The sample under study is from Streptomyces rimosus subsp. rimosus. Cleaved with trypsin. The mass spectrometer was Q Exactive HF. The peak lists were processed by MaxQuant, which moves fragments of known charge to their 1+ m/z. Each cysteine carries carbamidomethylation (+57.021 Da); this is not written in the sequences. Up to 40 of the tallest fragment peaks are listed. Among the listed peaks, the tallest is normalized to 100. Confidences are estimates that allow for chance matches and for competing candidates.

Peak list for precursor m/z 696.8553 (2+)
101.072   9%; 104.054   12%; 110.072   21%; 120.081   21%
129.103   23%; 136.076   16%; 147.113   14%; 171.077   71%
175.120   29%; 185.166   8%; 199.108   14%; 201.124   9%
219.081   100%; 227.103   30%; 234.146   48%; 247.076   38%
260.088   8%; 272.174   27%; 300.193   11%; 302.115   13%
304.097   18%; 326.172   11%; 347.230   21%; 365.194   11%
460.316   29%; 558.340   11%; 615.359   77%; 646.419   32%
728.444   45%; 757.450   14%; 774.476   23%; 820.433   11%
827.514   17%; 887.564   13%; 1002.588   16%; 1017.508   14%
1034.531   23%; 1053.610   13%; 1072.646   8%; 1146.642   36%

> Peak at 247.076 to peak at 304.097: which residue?
Here the gap is 57.021, a match for glycine (G) with its residue mass of 57.021.

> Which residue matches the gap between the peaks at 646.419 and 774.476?
The gap is 128.057, which matches glutamine (Q), residue mass 128.059.

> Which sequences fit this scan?
DMGSDLQSVLISK
Match probability: 99%
Competing matches: none found

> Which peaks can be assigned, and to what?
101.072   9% [immonium Q]; 104.054   12% [immonium M]; 110.072   21% [?]; 120.081   21% [?]
129.103   23% [y1-H2O]; 136.076   16% [?]; 147.113   14% [y1]; 171.077   71% [?]
175.120   29% [?]; 185.166   8% [?]; 199.108   14% [?]; 201.124   9% [internal IS]
219.081   100% [a2]; 227.103   30% [?]; 234.146   48% [y2]; 247.076   38% [b2]
260.088   8% [internal GSD]; 272.174   27% [?]; 300.193   11% [internal SVL]; 302.115   13% [?]
304.097   18% [b3]; 326.172   11% [?]; 347.230   21% [y3]; 365.194   11% [?]
460.316   29% [y4]; 558.340   11% [?]; 615.359   77% [?]; 646.419   32% [y6]
728.444   45% [?]; 757.450   14% [y7-NH3]; 774.476   23% [y7]; 820.433   11% [?]
827.514   17% [?]; 887.564   13% [y8]; 1002.588   16% [y9]; 1017.508   14% [?]
1034.531   23% [?]; 1053.610   13% [?]; 1072.646   8% [?]; 1146.642   36% [y11]

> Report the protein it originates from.
Hypoxanthine phosphoribosyltransferase (hpt, A0ABY3Z0T1), residues 18 to 30.

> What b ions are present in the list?
b2 and b3.